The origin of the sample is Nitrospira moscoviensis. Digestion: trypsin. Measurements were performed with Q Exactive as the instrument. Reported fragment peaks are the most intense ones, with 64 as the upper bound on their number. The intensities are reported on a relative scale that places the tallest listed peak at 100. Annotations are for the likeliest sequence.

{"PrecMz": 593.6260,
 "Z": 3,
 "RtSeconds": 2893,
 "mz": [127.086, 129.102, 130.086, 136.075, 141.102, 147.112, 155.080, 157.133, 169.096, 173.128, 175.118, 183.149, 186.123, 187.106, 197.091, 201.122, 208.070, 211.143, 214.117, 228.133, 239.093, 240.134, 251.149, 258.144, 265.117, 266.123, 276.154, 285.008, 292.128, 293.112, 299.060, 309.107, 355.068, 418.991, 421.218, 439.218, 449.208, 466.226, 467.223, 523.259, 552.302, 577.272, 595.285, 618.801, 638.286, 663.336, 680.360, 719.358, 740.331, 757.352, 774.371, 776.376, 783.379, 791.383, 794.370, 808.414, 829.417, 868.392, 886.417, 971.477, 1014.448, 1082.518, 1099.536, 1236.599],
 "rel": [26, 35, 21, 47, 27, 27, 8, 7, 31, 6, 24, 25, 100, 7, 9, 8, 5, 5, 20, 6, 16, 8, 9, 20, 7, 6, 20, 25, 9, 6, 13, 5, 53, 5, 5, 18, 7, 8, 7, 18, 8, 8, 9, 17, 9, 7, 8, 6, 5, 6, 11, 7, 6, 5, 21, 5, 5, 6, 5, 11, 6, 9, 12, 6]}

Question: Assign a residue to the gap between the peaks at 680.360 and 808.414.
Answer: The gap amounts to 128.054; the matching residue is glutamine (Q) at residue mass 128.059.

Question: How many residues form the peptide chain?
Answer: The peptide is 14 residues long.

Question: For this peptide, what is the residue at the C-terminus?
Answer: Lysine (K).

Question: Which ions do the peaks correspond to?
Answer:
y1 147.112
y2 276.154
y3 439.218
y4 552.302
y5 680.360
y6 808.414
y9 1236.599
y9^2 618.801
y12^2 783.379
b2 214.117
y1-H2O 129.102
y1-NH3 130.086
y2-H2O 258.144
y5-NH3 663.336
y8-NH3 1082.518
y12-H2O^2 774.371
b2-NH3 197.091
a2 186.123
int(SL-CO) 173.128
int(SL) 201.122
int(LH) 251.149
int(YE-CO) 265.117
int(HQ) 266.123
int(QY) 292.128
int(YE) 293.112
int(ESLH) 467.223
immonium Y 136.075

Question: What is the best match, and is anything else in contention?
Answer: NVESLHQYQQLYEK, 99%

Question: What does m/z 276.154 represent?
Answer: What appears at m/z 276.154 is y2, namely the last 2 residues (EK), charge 1+.